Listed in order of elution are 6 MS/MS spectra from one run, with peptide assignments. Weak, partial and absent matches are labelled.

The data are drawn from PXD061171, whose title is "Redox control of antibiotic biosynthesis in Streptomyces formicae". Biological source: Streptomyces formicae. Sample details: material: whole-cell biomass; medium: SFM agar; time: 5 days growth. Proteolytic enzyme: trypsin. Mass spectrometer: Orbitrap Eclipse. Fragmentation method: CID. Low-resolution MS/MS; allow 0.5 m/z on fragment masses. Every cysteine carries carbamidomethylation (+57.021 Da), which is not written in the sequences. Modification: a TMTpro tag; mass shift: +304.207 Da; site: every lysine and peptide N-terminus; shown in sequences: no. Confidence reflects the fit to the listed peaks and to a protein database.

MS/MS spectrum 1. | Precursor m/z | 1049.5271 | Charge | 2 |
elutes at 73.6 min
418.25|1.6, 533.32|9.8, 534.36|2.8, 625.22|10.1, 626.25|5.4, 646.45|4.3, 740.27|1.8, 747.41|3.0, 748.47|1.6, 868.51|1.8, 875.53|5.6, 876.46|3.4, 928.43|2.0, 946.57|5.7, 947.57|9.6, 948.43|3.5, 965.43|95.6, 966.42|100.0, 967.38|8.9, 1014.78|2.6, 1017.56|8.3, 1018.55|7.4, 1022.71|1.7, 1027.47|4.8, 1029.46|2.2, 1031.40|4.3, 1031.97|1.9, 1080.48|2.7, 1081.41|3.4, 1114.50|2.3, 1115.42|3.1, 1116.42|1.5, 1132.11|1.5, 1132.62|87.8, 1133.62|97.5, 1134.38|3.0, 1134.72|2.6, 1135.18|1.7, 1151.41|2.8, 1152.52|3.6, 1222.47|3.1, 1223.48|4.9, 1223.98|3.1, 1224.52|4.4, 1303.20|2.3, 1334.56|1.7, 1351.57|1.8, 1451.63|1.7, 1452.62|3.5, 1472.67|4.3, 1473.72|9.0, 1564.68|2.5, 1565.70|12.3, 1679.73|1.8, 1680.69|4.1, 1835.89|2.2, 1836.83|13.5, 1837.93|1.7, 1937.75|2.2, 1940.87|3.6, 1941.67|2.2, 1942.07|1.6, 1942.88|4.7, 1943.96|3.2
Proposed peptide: LDLTQAADPGADTFDSR as its M+1 isotope
Certainty: confident, 98%
Chemical formula: C83[13C]7H142N22[15N]2O33 | Cleavages seen: 10 of 16 | Protein match: Aminopeptidase N (KY5_1979c, A0A291Q691) | Taxon: Streptomyces formicae
Ions assigned:
418.25|1.6 ?, 533.32|9.8 b2, 534.36|2.8 b2 M+1, 625.22|10.1 y5, 626.25|5.4 y5 M+1, 646.45|4.3 b3, 740.27|1.8 y6, 747.41|3.0 b4, 748.47|1.6 b4 M+1, 868.51|1.8 ?, 875.53|5.6 b5, 876.46|3.4 b5 M+1, 928.43|2.0 ?, 946.57|5.7 b6, 947.57|9.6 y9-H2O, 948.43|3.5 ?, 965.43|95.6 y9, 966.42|100.0 ?, 967.38|8.9 ?, 1014.78|2.6 ?, 1017.56|8.3 b7, 1018.55|7.4 ?, 1022.71|1.7 ?, 1027.47|4.8 ?, 1029.46|2.2 ?, 1031.40|4.3 ?, 1031.97|1.9 ?, 1080.48|2.7 y10, 1081.41|3.4 ?, 1114.50|2.3 b8-H2O, 1115.42|3.1 ?, 1116.42|1.5 ?, 1132.11|1.5 ?, 1132.62|87.8 b8, 1133.62|97.5 ?, 1134.38|3.0 ?, 1134.72|2.6 ?, 1135.18|1.7 ?, 1151.41|2.8 y11, 1152.52|3.6 ?, 1222.47|3.1 y12, 1223.48|4.9 ?, 1223.98|3.1 ?, 1224.52|4.4 ?, 1303.20|2.3 ?, 1334.56|1.7 ?, 1351.57|1.8 ?, 1451.63|1.7 ?, 1452.62|3.5 ?, 1472.67|4.3 b12, 1473.72|9.0 ?, 1564.68|2.5 y15, 1565.70|12.3 ?, 1679.73|1.8 ?, 1680.69|4.1 ?, 1835.89|2.2 b15, 1836.83|13.5 ?, 1837.93|1.7 ?, 1937.75|2.2 ?, 1940.87|3.6 ?, 1941.67|2.2 ?, 1942.07|1.6 ?, 1942.88|4.7 ?, 1943.96|3.2 ?

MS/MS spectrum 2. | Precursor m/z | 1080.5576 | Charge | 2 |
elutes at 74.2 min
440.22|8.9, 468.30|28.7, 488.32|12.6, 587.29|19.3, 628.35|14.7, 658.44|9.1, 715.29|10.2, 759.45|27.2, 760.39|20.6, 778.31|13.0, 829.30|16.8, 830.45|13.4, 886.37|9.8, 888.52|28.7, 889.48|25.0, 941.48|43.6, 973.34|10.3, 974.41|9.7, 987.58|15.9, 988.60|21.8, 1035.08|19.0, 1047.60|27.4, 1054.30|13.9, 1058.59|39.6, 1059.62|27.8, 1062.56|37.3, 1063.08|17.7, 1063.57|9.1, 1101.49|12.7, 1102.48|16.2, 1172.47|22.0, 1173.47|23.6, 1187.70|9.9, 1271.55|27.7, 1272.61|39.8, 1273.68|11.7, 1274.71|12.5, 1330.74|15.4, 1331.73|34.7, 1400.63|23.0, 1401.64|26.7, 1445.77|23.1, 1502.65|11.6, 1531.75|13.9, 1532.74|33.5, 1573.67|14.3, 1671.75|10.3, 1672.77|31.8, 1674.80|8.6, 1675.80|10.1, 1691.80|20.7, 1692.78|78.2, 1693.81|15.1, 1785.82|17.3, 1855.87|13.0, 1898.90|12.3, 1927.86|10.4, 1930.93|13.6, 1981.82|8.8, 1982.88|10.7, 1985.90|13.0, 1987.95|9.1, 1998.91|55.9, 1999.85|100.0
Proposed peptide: YCSNGSQ[Deamidated]AVETAVLLSR
Certainty: likely, 80%
Other candidates: YCSN[Deamidated]GSQAVETAVLLSR [unlikely, 10%]
Protein match: Acetylornithine aminotransferase (KY5_0302, A0A291Q0Q5) | Taxon: Streptomyces formicae
Ions assigned (top candidate):
440.22|8.9 a1, 468.30|28.7 b1, 488.32|12.6 y4, 587.29|19.3 y5, 628.35|14.7 b2, 658.44|9.1 y6, 715.29|10.2 b3, 759.45|27.2 y7, 760.39|20.6 ?, 778.31|13.0 ?, 829.30|16.8 b4, 830.45|13.4 ?, 886.37|9.8 b5, 888.52|28.7 y8, 889.48|25.0 ?, 941.48|43.6 ?, 973.34|10.3 b6, 974.41|9.7 ?, 987.58|15.9 y9, 988.60|21.8 ?, 1035.08|19.0 ?, 1047.60|27.4 ?, 1054.30|13.9 ?, 1058.59|39.6 y10, 1059.62|27.8 y10 M+1, 1062.56|37.3 ?, 1063.08|17.7 ?, 1063.57|9.1 ?, 1101.49|12.7 ?, 1102.48|16.2 b7, 1172.47|22.0 ?, 1173.47|23.6 b8, 1187.70|9.9 y11, 1271.55|27.7 ?, 1272.61|39.8 b9, 1273.68|11.7 b9 M+1, 1274.71|12.5 y12, 1330.74|15.4 ?, 1331.73|34.7 y13, 1400.63|23.0 ?, 1401.64|26.7 b10, 1445.77|23.1 y14, 1502.65|11.6 b11, 1531.75|13.9 ?, 1532.74|33.5 y15, 1573.67|14.3 b12, 1671.75|10.3 ?, 1672.77|31.8 b13, 1674.80|8.6 y16-H2O, 1675.80|10.1 y16-NH3, 1691.80|20.7 ?, 1692.78|78.2 y16, 1693.81|15.1 y16 M+1, 1785.82|17.3 b14, 1855.87|13.0 ?, 1898.90|12.3 b15, 1927.86|10.4 ?, 1930.93|13.6 ?, 1981.82|8.8 ?, 1982.88|10.7 ?, 1985.90|13.0 b16, 1987.95|9.1 ?, 1998.91|55.9 ?, 1999.85|100.0 ?

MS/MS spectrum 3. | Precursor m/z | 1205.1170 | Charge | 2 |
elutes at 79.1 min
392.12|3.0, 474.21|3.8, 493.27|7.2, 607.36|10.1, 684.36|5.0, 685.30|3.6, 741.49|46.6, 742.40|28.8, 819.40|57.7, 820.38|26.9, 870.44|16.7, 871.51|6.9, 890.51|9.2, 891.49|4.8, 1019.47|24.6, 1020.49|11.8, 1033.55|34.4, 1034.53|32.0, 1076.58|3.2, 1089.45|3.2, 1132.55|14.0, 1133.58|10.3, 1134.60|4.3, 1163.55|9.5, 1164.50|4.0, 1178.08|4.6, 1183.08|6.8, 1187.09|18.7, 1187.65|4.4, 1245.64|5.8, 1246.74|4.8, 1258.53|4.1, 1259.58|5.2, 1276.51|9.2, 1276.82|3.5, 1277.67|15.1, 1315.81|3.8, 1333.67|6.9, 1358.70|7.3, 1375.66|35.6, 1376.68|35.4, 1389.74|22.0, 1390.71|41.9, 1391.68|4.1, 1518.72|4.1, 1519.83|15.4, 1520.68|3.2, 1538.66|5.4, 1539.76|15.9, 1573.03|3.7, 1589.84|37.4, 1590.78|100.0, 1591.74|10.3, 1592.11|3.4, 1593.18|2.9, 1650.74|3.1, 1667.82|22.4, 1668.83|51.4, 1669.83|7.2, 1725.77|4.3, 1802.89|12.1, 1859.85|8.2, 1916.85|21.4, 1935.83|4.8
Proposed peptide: STGGPDAEGSLVYEGPLALDR as its M+1 isotope
Certainty: confident, 99%
Chemical formula: C98[13C]7H167N25[15N]2O37 | Cleavages seen: 14 of 20 | Protein match: glycogen phosphorylase (KY5_5584, A0A291QG66) | Taxon: Streptomyces formicae
Ions assigned:
392.12|3.0 b1, 474.21|3.8 y4, 493.27|7.2 b2, 607.36|10.1 b4, 684.36|5.0 y6, 685.30|3.6 ?, 741.49|46.6 y7, 742.40|28.8 y7 M+1, 819.40|57.7 b6, 820.38|26.9 b6 M+1, 870.44|16.7 y8, 871.51|6.9 y8 M+1, 890.51|9.2 b7, 891.49|4.8 b7 M+1, 1019.47|24.6 b8, 1020.49|11.8 b8 M+1, 1033.55|34.4 y9, 1034.53|32.0 ?, 1076.58|3.2 b9, 1089.45|3.2 ?, 1132.55|14.0 y10, 1133.58|10.3 y10 M+1, 1134.60|4.3 ?, 1163.55|9.5 b10, 1164.50|4.0 b10 M+1, 1178.08|4.6 ?, 1183.08|6.8 ?, 1187.09|18.7 ?, 1187.65|4.4 ?, 1245.64|5.8 y11, 1246.74|4.8 y11 M+1, 1258.53|4.1 b11-H2O, 1259.58|5.2 b11-NH3, 1276.51|9.2 b11, 1276.82|3.5 ?, 1277.67|15.1 ?, 1315.81|3.8 y12-NH3, 1333.67|6.9 ?, 1358.70|7.3 b12-NH3, 1375.66|35.6 b12, 1376.68|35.4 b12 M+1, 1389.74|22.0 y13, 1390.71|41.9 ?, 1391.68|4.1 ?, 1518.72|4.1 y14, 1519.83|15.4 ?, 1520.68|3.2 ?, 1538.66|5.4 b13, 1539.76|15.9 ?, 1573.03|3.7 ?, 1589.84|37.4 y15, 1590.78|100.0 ?, 1591.74|10.3 ?, 1592.11|3.4 ?, 1593.18|2.9 ?, 1650.74|3.1 b14-NH3, 1667.82|22.4 b14, 1668.83|51.4 ?, 1669.83|7.2 ?, 1725.77|4.3 ?, 1802.89|12.1 ?, 1859.85|8.2 ?, 1916.85|21.4 b17-H2O, 1935.83|4.8 ?

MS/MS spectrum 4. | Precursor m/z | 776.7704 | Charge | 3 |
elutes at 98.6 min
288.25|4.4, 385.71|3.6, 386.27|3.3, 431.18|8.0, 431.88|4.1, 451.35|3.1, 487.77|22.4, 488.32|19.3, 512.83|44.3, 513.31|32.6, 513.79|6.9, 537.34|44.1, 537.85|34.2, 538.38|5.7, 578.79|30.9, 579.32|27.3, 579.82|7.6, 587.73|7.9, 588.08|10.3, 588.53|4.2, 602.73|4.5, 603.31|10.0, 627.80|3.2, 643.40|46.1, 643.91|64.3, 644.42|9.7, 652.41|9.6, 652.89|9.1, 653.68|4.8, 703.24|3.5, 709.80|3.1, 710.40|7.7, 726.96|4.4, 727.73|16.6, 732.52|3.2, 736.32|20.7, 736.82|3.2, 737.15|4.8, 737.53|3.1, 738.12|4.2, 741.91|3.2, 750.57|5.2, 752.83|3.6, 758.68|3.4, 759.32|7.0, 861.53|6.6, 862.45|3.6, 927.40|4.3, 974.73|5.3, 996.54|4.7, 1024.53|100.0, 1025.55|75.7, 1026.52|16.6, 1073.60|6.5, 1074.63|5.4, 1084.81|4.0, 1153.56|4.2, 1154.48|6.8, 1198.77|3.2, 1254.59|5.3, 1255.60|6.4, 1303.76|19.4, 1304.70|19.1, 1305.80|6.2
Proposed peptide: IVLCALVTEPPAGLEGDLR as its M+1 isotope
Certainty: probable, 90%
Chemical formula: C97[13C]7H176N24[15N]2O31S | Cleavages seen: 8 of 18 | Protein match: Phosphoserine phosphatase (KY5_1712, A0A291Q4M7) | Taxon: Streptomyces formicae
Ions assigned:
288.25|4.4 y2, 385.71|3.6 ?, 386.27|3.3 y3-NH3, 431.18|8.0 b5++, 431.88|4.1 ?, 451.35|3.1 ?, 487.77|22.4 b6++, 488.32|19.3 ?, 512.83|44.3 y10++, 513.31|32.6 ?, 513.79|6.9 ?, 537.34|44.1 b7++, 537.85|34.2 ?, 538.38|5.7 ?, 578.79|30.9 ?, 579.32|27.3 ?, 579.82|7.6 ?, 587.73|7.9 ?, 588.08|10.3 b8++, 588.53|4.2 ?, 602.73|4.5 ?, 603.31|10.0 ?, 627.80|3.2 y12++, 643.40|46.1 b9-H2O++, 643.91|64.3 ?, 644.42|9.7 ?, 652.41|9.6 b9++, 652.89|9.1 ?, 653.68|4.8 ?, 703.24|3.5 ?, 709.80|3.1 ?, 710.40|7.7 ?, 726.96|4.4 ?, 727.73|16.6 ?, 732.52|3.2 ?, 736.32|20.7 ?, 736.82|3.2 ?, 737.15|4.8 ?, 737.53|3.1 ?, 738.12|4.2 ?, 741.91|3.2 ?, 750.57|5.2 ?, 752.83|3.6 ?, 758.68|3.4 ?, 759.32|7.0 y7, 861.53|6.6 b5, 862.45|3.6 b5 M+1, 927.40|4.3 y9, 974.73|5.3 b6, 996.54|4.7 ?, 1024.53|100.0 y10, 1025.55|75.7 y10 M+1, 1026.52|16.6 ?, 1073.60|6.5 b7, 1074.63|5.4 b7 M+1, 1084.81|4.0 ?, 1153.56|4.2 y11, 1154.48|6.8 ?, 1198.77|3.2 ?, 1254.59|5.3 y12, 1255.60|6.4 ?, 1303.76|19.4 b9, 1304.70|19.1 b9 M+1, 1305.80|6.2 ?

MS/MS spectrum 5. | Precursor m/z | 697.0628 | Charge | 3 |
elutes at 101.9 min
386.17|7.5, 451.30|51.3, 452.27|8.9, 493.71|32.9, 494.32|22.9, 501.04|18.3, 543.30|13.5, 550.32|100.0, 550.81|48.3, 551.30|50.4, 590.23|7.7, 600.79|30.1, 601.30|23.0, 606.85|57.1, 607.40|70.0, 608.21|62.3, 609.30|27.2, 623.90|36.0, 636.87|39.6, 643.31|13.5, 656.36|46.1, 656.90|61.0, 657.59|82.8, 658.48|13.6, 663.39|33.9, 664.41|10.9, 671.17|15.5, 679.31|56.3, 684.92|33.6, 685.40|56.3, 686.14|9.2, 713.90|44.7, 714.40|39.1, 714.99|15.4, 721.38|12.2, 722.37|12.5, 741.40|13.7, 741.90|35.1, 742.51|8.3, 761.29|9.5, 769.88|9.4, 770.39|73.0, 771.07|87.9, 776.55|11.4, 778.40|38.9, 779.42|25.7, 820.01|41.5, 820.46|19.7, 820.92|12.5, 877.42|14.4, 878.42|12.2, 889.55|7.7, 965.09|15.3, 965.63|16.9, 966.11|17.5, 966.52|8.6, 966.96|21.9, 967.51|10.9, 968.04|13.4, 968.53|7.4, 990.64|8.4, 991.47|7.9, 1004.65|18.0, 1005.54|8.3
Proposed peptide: AAPNLTQVLVGLGW[Trp->Kynurenin]DAR
Certainty: unlikely, 35%
Other candidates: other [likely, 65%]
Ions assigned:
386.17|7.5 b5++, 451.30|51.3 ?, 452.27|8.9 ?, 493.71|32.9 ?, 494.32|22.9 ?, 501.04|18.3 ?, 543.30|13.5 ?, 550.32|100.0 b8++, 550.81|48.3 ?, 551.30|50.4 ?, 590.23|7.7 y5-H2O, 600.79|30.1 ?, 601.30|23.0 ?, 606.85|57.1 b9++, 607.40|70.0 ?, 608.21|62.3 ?, 609.30|27.2 ?, 623.90|36.0 ?, 636.87|39.6 ?, 643.31|13.5 ?, 656.36|46.1 ?, 656.90|61.0 b10++, 657.59|82.8 ?, 658.48|13.6 ?, 663.39|33.9 ?, 664.41|10.9 ?, 671.17|15.5 ?, 679.31|56.3 ?, 684.92|33.6 ?, 685.40|56.3 b11++, 686.14|9.2 ?, 713.90|44.7 ?, 714.40|39.1 ?, 714.99|15.4 ?, 721.38|12.2 y6, 722.37|12.5 ?, 741.40|13.7 ?, 741.90|35.1 b12++, 742.51|8.3 ?, 761.29|9.5 ?, 769.88|9.4 ?, 770.39|73.0 b13++, 771.07|87.9 ?, 776.55|11.4 ?, 778.40|38.9 y7, 779.42|25.7 ?, 820.01|41.5 ?, 820.46|19.7 ?, 820.92|12.5 ?, 877.42|14.4 y8, 878.42|12.2 ?, 889.55|7.7 ?, 965.09|15.3 ?, 965.63|16.9 ?, 966.11|17.5 ?, 966.52|8.6 ?, 966.96|21.9 ?, 967.51|10.9 ?, 968.04|13.4 ?, 968.53|7.4 ?, 990.64|8.4 y9, 991.47|7.9 ?, 1004.65|18.0 ?, 1005.54|8.3 ?

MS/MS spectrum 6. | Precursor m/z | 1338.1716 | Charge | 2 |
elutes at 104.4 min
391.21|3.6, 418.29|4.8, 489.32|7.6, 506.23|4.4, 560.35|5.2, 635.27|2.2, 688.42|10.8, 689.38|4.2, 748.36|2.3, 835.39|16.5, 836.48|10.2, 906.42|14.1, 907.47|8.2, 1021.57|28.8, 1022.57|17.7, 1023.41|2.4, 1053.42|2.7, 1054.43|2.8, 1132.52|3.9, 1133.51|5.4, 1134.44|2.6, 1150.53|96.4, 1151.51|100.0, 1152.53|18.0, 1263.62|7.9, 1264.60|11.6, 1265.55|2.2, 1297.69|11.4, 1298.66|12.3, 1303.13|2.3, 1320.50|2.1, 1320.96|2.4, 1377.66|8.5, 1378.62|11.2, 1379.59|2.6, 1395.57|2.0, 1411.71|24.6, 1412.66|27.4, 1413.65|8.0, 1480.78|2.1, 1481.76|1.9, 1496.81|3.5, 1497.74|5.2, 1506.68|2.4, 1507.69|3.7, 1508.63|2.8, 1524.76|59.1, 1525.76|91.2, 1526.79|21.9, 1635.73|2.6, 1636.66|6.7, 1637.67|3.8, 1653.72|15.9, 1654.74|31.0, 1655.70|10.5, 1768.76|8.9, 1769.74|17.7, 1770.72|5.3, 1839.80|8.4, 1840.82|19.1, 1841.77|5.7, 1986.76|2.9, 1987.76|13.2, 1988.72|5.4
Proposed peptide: LAAQ[Deamidated]FADEFNIPFASLEDSER
Certainty: probable, 90%
Chemical formula: C114[13C]7H180N26[15N]2O40 | Cleavages seen: 18 of 20 | Protein match: Putative monooxygenase (KY5_6098, A0A291QHX8) | Taxon: Streptomyces formicae
Ions assigned:
391.21|3.6 y3, 418.29|4.8 b1, 489.32|7.6 b2, 506.23|4.4 y4, 560.35|5.2 b3, 635.27|2.2 y5, 688.42|10.8 ?, 689.38|4.2 ?, 748.36|2.3 y6, 835.39|16.5 y7, 836.48|10.2 b5, 906.42|14.1 y8, 907.47|8.2 b6, 1021.57|28.8 ?, 1022.57|17.7 b7, 1023.41|2.4 b7 M+1, 1053.42|2.7 y9, 1054.43|2.8 ?, 1132.52|3.9 y10-H2O, 1133.51|5.4 ?, 1134.44|2.6 ?, 1150.53|96.4 y10, 1151.51|100.0 b8, 1152.53|18.0 b8 M+1, 1263.62|7.9 y11, 1264.60|11.6 ?, 1265.55|2.2 ?, 1297.69|11.4 ?, 1298.66|12.3 b9, 1303.13|2.3 ?, 1320.50|2.1 ?, 1320.96|2.4 ?, 1377.66|8.5 y12, 1378.62|11.2 ?, 1379.59|2.6 ?, 1395.57|2.0 b10-NH3, 1411.71|24.6 ?, 1412.66|27.4 b10, 1413.65|8.0 b10 M+1, 1480.78|2.1 ?, 1481.76|1.9 ?, 1496.81|3.5 ?, 1497.74|5.2 a11, 1506.68|2.4 y13-H2O, 1507.69|3.7 ?, 1508.63|2.8 ?, 1524.76|59.1 y13, 1525.76|91.2 b11, 1526.79|21.9 b11 M+1, 1635.73|2.6 y14-H2O, 1636.66|6.7 y14-NH3, 1637.67|3.8 y14-NH3 M+1, 1653.72|15.9 y14, 1654.74|31.0 ?, 1655.70|10.5 ?, 1768.76|8.9 y15, 1769.74|17.7 b13, 1770.72|5.3 b13 M+1, 1839.80|8.4 y16, 1840.82|19.1 b14, 1841.77|5.7 b14 M+1, 1986.76|2.9 y17, 1987.76|13.2 ?, 1988.72|5.4 ?